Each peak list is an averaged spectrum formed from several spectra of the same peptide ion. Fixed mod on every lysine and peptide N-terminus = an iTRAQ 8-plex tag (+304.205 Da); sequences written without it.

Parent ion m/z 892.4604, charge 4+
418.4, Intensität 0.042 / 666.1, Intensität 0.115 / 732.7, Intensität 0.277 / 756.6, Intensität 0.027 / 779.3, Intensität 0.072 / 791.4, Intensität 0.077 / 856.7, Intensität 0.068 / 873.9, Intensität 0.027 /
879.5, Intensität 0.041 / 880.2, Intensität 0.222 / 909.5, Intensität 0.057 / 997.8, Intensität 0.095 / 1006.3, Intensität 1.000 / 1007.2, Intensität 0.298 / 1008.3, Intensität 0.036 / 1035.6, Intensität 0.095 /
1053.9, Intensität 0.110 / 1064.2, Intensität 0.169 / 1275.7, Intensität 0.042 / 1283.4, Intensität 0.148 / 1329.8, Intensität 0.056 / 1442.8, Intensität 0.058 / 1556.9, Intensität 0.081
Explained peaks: b1 = 418.4; y10++ = 732.7; y4 = 791.4; b6 = 909.5; y15-NH3++ = 997.8; y15++ = 1006.3; b8-H2O = 1035.6; b21++ = 1283.4; b10 = 1329.8; b11 = 1442.8; b12 = 1556.9
Call: LGADTFGSLYLNPDGMFPNHIPNPENK
Est. probability: 90%
Mods: only the fixed ones | Molecular formula: C147[13C]14H244N40[15N]2O47S | Calculated monoisotopic mass: 3565.8125 Da | Bond coverage: 8 of 26 | Residues the ladder does not order: G2-F6, G7-Y10, P13-F17, P18-I21, P22-N23, P24-K27

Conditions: The specimen is from Arabidopsis thaliana. MS/MS fragmentation: CID. Fragment masses are of low resolution, good to about 0.5 m/z.